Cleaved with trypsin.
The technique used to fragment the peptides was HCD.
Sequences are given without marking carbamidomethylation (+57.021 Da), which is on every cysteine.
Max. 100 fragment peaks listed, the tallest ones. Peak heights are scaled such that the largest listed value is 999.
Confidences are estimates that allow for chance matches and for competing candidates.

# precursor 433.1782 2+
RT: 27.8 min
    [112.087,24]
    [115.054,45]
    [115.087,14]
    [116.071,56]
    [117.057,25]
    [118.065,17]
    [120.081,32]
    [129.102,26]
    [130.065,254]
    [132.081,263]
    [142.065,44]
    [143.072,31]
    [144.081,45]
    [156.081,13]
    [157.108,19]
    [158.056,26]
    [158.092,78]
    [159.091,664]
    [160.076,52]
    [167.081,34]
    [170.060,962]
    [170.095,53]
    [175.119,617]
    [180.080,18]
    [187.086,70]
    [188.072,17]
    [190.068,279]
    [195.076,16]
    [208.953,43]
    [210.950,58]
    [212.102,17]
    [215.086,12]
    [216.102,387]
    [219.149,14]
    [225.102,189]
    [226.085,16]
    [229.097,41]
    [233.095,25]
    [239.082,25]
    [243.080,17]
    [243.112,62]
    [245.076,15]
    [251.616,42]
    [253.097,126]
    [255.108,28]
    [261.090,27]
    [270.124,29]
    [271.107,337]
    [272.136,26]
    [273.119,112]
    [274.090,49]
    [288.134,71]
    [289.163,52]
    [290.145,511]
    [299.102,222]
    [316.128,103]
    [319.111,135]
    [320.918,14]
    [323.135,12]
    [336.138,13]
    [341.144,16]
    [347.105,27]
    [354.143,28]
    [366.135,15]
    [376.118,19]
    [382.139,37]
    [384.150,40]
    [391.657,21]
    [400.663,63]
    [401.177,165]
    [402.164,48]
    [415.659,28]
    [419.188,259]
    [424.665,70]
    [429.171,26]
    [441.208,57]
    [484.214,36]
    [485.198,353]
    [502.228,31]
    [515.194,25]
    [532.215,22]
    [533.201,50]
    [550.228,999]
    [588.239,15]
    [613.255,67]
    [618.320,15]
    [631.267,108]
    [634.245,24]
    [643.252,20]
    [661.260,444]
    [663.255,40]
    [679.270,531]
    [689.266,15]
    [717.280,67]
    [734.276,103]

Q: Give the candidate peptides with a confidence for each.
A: WEMEDR
Confidence in the match: high, 99%
Other contenders: -

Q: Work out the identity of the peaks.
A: {"112.087": "imm(R-NH3)", "157.108": "y1-H2O", "158.092": "y1-NH3", "159.091": "imm(W)", "175.119": "y1", "233.095": "int EM-CO", "243.080": "int EM-H2O", "245.076": "int ED", "261.090": "int EM", "272.136": "y2-H2O", "273.119": "y2-NH3", "288.134": "a2", "290.145": "y2", "316.128": "b2", "376.118": "int MED", "401.177": "y3-H2O", "402.164": "y3-NH3", "419.188": "y3", "424.665": "prec-NH3^2", "532.215": "y4-H2O", "533.201": "y4-NH3", "550.228": "y4", "661.260": "y5-H2O", "679.270": "y5"}

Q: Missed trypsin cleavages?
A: The peptide contains none.

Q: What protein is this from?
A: U3 small nucleolar RNA-associated protein 6 homolog (UTP6, Q9NYH9), residues 150 to 155.

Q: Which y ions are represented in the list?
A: y1, y2, y3, y4 and y5.

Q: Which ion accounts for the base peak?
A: m/z 550.228 is y4: the last 4 residues (MEDR), charge 1+.